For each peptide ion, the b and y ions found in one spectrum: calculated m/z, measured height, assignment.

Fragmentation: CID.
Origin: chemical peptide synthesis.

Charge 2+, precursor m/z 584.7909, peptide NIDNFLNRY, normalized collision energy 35
[182.081 9] [y1]
[228.134 25] [b2]
[283.158 1] [y4++]
[338.182 17] [y2]
[343.161 6] [b3]
[452.225 39] [y3]
[457.204 9] [b4]
[471.227 10] [y7++]
[494.254 63] [b8++]
[527.769 9] [y8++]
[565.309 37] [y4]
[604.273 18] [b5]
[712.378 16] [y5]
[717.357 16] [b6]
[826.421 19] [y6]
[831.400 7] [b7]
[941.448 100] [y7]
[987.501 18] [b8]
[1054.532 1] [y8]

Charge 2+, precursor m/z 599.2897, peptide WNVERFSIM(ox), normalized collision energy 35
[166.053 1] [y1]
[279.137 27] [y2]
[301.130 48] [b2]
[335.173 1] [y5++]
[343.174 1] [b5++]
[366.169 12] [y3]
[399.694 1] [y6++]
[400.198 21] [b3]
[416.709 1] [b6++]
[449.229 9] [y7++]
[460.225 1] [b7++]
[506.250 1] [y8++]
[513.238 18] [y4]
[516.767 7] [b8++]
[529.241 7] [b4]
[669.339 30] [y5]
[685.342 20] [b5]
[798.381 79] [y6]
[832.410 20] [b6]
[897.450 100] [y7]
[919.442 30] [b7]
[1011.493 13] [y8]
[1032.526 93] [b8]

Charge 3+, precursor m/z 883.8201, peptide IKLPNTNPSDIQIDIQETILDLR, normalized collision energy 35
[288.203 15] [y2]
[315.203 1] [y5++]
[334.211 2] [b6++]
[355.270 4] [b3]
[391.232 1] [b7++]
[403.230 10] [y3]
[430.248 2] [y7++]
[452.323 2] [b4]
[483.274 2] [b9++]
[494.277 4] [y8++]
[516.314 15] [y4]
[566.366 3] [b5]
[597.330 5] [b11++]
[608.333 2] [y10++]
[629.398 14] [y5]
[661.359 11] [b12++]
[667.414 12] [b6]
[717.901 11] [b13++]
[730.446 30] [y6]
[775.415 72] [b14++]
[781.457 13] [b7]
[785.446 10] [y13++]
[831.957 27] [b15++]
[842.959 6] [y14++]
[859.488 100] [y7]
[878.509 1] [b8]
[886.475 1] [y15++]
[895.986 6] [b16++]
[935.002 5] [y16++]
[960.507 15] [b17++]
[965.541 8] [b9]
[987.547 36] [y8]
[992.023 4] [y17++]
[1011.031 10] [b18++]
[1042.547 3] [y18++]
[1080.568 13] [b10]
[1099.569 2] [y19++]
[1100.631 13] [y9]
[1124.115 9] [b20++]
[1148.095 7] [y20++]
[1181.629 29] [b21++]
[1193.652 11] [b11]
[1204.637 86] [y21++]
[1215.658 32] [y10]
[1238.171 3] [b22++]
[1268.684 2] [y22++]
[1321.711 6] [b12]
[1328.742 12] [y11]
[1434.795 3] [b13]
[1456.801 3] [y12]
[1549.822 4] [b14]
[1569.885 1] [y13]
[1662.906 1] [b15]
[1684.912 1] [y14]
[1790.965 1] [b16]